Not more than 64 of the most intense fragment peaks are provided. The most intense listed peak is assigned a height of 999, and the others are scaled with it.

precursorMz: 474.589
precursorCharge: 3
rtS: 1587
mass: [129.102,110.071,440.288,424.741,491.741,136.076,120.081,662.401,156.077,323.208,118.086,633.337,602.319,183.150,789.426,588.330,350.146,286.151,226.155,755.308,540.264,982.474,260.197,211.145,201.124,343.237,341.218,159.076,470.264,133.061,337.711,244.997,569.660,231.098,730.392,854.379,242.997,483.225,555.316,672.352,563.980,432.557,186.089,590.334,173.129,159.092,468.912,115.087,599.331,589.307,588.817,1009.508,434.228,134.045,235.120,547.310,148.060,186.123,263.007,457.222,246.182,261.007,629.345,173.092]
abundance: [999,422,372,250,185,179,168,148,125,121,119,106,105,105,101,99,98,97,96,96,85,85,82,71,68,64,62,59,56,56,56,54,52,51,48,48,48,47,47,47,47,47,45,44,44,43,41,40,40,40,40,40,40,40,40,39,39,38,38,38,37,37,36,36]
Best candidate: KVGQGYPHDPPKV, 99%
Mods: none
Theoretical neutral mass: 1420.7463 Da
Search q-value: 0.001
From protein: NEDD8-conjugating enzyme Ubc12 (UBE2M, P61081)
Protein positions: 81-93
Matched peaks: imm. H at 110.07 | y1 at 118.09 | imm. Y at 136.08 | b2-NH3 at 211.15 | y2 at 246.18 | int. PPK at 323.21 | y3 at 343.24 | int. PHD at 350.15 | b8²⁺ at 434.23 | y4 at 440.29 | parent-NH3³⁺ at 468.91 | b9-NH3²⁺ at 483.23 | b9²⁺ at 491.74 | b10²⁺ at 540.26 | y5 at 555.32 | b6 at 633.34 | b7 at 730.39 | y7 at 789.43 | b9 at 982.47 | y9 at 1009.51

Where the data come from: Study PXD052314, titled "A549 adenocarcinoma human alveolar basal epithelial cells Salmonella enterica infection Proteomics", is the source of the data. Species listed for the study: Escherichia coli and Homo sapiens. Sample details: strain: A549; material: cells. Digestion enzyme: none used. Instrument = Orbitrap Exploris 480; fragmentation = HCD.